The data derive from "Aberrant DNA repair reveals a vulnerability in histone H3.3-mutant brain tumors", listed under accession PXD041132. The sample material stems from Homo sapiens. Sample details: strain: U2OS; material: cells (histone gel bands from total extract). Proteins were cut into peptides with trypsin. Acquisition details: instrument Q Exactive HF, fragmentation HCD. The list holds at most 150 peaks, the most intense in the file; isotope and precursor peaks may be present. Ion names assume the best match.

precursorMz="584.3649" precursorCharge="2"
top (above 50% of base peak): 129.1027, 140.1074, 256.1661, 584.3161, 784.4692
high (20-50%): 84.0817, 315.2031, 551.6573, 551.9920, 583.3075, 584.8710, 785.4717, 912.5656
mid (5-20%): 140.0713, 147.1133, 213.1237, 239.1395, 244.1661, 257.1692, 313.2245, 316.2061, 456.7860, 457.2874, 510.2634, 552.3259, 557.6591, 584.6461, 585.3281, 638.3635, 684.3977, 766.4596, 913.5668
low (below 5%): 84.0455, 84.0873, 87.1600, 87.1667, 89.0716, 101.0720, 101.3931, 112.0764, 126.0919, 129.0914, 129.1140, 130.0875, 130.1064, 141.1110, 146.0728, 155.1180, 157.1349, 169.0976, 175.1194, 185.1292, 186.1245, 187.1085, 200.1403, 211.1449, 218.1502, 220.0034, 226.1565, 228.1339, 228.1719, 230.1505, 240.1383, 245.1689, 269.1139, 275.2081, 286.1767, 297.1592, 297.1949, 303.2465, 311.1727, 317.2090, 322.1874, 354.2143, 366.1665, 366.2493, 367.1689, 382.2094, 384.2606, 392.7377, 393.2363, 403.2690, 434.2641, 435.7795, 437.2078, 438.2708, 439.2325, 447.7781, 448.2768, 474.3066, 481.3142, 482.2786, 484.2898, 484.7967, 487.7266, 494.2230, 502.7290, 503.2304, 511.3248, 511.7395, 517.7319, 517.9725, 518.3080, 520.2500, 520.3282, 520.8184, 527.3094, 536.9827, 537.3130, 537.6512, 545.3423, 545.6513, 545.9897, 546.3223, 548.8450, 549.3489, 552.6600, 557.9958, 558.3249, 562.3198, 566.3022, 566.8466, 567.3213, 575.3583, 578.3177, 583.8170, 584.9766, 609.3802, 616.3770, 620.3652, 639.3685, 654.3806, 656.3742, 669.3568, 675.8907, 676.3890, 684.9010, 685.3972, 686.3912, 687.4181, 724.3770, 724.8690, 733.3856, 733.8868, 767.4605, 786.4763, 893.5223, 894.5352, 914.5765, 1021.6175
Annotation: 784.4692 y(9) | 256.1661 b(2) | 129.1027 y(1)-H2O | 785.4717 y(9) isotope | 912.5656 y(10) | 84.0817 immonium K-NH3 | 239.1395 b(2)-NH3 | 456.7860 y(10)²⁺ | 147.1133 y(1) | 913.5668 y(10) isotope | 457.2874 y(10)²⁺ isotope | 257.1692 b(2) isotope | 786.4763 y(9) 2nd isotope | 893.5223 b(10) | 687.4181 y(8) | 548.8450 y(11)²⁺ | 130.0875 y(1)-NH3 | 403.2690 y(4) | 130.1064 y(1)-H2O isotope | 275.2081 y(2) | 616.3770 y(7) | 545.3423 y(6) | 474.3066 y(5) | 228.1719 a(2) | 382.2094 int(PAAAA) | 384.2606 b(3) | 439.2325 int(PAAAAG) | 297.1949 int(KPA) | 549.3489 y(11)²⁺ isotope | 448.2768 y(10)-NH3²⁺ | 311.1727 int(PAAA) | 914.5765 y(10) 2nd isotope | 392.7377 y(9)²⁺ | 1021.6175 b(11) | 393.2363 y(9)²⁺ isotope | 575.3583 parent-H2O²⁺ | 481.3142 b(4) | 366.2493 b(3)-H2O
Ranking: {"AK[Propionyl]KPAAAAGAKK": 0.90}
Mods: propionylation on K2
Molecular formula: C52H94N16O14
Theoretical neutral mass: 1166.7135 Da
Error: +1.5 ppm
Source protein: Histone H1.4 (H1-4, P10412)
Taxon: Homo sapiens
Residues whose order the peaks leave open: G9-A10